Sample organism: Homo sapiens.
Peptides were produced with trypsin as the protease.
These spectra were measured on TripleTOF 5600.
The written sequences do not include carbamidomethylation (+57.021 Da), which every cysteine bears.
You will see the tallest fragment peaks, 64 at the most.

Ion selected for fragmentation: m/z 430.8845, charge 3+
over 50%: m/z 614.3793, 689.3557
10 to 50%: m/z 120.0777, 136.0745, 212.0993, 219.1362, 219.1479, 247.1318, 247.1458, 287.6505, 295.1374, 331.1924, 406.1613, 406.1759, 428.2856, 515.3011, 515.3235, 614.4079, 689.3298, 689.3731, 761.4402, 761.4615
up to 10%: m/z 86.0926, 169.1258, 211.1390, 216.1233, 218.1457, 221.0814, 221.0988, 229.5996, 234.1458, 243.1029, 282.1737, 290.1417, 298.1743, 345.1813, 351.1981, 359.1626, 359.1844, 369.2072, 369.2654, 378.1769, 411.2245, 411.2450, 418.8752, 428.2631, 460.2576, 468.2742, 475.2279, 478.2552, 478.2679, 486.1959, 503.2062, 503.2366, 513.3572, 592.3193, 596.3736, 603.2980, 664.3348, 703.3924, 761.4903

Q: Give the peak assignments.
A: 136.0745 -> imm(Y) | 234.1458 -> y2 | 287.6505 -> y5-H2O²⁺ | 331.1924 -> y3 | 345.1813 -> y6²⁺ | 378.1769 -> a4 | 406.1759 -> b4 | 460.2576 -> y4-H2O | 478.2679 -> y4 | 486.1959 -> b5-NH3 | 592.3193 -> y5 | 689.3557 -> y6

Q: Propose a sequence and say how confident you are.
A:
1. YGGQPVPNFPSK	very high, 99%

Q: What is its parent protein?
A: Filamin-A (FLNA, P21333), residues 1235 to 1246.

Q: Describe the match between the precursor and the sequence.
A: From the calculated m/z, 430.8874, an error of -6.8 ppm follows.

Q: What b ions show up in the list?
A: b4.